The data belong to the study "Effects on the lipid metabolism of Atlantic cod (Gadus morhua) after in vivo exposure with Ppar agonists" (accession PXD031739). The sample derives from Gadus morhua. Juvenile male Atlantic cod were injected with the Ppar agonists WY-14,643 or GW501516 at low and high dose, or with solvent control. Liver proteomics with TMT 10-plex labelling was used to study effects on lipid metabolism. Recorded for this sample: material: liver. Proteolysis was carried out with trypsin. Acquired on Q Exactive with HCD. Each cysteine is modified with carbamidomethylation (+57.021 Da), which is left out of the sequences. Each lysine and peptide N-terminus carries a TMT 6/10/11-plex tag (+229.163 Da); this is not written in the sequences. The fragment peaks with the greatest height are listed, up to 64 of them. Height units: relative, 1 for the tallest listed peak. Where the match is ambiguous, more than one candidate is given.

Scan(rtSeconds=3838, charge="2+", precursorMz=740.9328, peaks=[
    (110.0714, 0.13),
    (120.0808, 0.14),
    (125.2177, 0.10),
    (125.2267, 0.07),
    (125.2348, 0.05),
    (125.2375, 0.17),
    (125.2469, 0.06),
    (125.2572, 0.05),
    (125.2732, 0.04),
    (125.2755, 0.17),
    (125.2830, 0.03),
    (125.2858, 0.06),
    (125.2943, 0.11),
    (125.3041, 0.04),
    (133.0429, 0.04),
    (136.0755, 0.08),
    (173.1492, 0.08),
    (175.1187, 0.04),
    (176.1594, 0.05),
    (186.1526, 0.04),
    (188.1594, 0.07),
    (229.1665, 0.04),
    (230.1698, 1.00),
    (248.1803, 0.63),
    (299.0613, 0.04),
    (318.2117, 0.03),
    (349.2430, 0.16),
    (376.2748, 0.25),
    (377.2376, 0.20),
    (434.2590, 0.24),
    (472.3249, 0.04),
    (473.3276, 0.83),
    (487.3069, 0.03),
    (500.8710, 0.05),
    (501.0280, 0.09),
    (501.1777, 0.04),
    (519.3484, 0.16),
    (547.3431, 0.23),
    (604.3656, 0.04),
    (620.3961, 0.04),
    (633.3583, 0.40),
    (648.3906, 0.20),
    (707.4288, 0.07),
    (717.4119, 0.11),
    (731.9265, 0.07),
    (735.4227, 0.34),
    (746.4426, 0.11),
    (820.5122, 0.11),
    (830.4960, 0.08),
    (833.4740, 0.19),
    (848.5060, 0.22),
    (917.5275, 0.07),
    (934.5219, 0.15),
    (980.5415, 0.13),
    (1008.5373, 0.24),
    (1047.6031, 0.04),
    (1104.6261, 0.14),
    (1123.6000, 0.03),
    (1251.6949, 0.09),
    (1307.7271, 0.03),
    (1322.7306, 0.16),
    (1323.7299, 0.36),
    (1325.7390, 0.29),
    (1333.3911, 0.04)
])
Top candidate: FGLTSICPK - 99%
Chemical formula: C62[13C]8H115N13[15N]2O17S | Error: -1.0 ppm | Explained intensity: 62% | Bonds covered: 8 of 8 | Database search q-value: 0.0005 | Measured neutral mass: 1479.851 Da | Residues whose order the peaks leave open: none
Peak annotations: 120.0808 = immonium F, 133.0429 = immonium C(cam), 230.1698 = intact tag, 349.2430 = a1, 376.2748 = y1, 377.2376 = b1, 434.2590 = b2, 473.3276 = y2, 519.3484 = a3, 547.3431 = b3, 620.3961 = a4, 633.3583 = y3, 648.3906 = b4, 707.4288 = a5, 717.4119 = b5-H2O, 731.9265 = precursor-H2O++, 735.4227 = b5, 746.4426 = y4, 820.5122 = a6, 830.4960 = b6-H2O, 833.4740 = y5, 848.5060 = b6, 934.5219 = y6, 980.5415 = a7, 1008.5373 = b7, 1047.6031 = y7, 1104.6261 = y8